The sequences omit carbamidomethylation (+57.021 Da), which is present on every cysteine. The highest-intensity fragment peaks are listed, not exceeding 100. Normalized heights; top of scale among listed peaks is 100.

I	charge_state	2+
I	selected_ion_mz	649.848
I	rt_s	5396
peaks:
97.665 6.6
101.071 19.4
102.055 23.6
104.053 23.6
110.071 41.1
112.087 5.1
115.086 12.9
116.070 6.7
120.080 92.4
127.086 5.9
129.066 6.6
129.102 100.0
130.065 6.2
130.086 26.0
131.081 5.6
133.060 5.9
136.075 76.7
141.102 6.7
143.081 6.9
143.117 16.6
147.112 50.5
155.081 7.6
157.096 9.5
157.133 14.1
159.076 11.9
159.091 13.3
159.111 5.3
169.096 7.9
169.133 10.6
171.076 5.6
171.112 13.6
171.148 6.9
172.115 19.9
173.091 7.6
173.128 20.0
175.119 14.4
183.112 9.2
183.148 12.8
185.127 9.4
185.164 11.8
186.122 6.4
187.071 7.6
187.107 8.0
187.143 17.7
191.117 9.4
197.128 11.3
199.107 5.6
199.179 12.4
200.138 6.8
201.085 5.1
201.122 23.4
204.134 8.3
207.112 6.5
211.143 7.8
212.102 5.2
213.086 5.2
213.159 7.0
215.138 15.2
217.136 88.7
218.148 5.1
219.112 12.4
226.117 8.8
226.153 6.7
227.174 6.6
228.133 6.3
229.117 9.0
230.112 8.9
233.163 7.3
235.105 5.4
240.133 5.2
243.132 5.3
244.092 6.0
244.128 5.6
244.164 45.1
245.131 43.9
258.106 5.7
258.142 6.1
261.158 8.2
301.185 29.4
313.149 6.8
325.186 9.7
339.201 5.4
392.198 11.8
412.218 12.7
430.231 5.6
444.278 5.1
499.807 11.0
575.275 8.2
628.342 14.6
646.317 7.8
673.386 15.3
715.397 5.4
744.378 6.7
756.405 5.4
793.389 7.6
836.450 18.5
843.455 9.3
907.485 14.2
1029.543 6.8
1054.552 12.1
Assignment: MLFAYSAATVPK [90%]
PTMs: none
Calculated monoisotopic mass: 1297.6740 Da
Matched intensity: 45%
Bonds covered: 7 of 11
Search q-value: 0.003
Measured neutral mass: 1297.681 Da
Residues whose order the peaks leave open: M1-L2, S6-A8, T9-V10
Peak identities:
ion	m/z
imm. M	104.053
imm. F	120.080
y1-18	129.102
y1-17	130.086
imm. Y	136.075
y1	147.112
int(SAA-18)	212.102
a2	217.136
int(AAT-18)	226.117
y2-18	226.153
int(SAA)	230.112
int(AAT)	244.128
y2	244.164
b2	245.131
b3	392.198
y4	444.278
y7	673.386
y8	836.450
y9	907.485
y10	1054.552

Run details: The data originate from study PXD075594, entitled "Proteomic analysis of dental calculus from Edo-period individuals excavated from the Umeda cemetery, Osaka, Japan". Conditions of this sample: organism: Homo sapiens; material: dental calculus (archaeological). The protein sample was treated with trypsin for digestion. Instrument: Q Exactive Plus; fragmentation: HCD.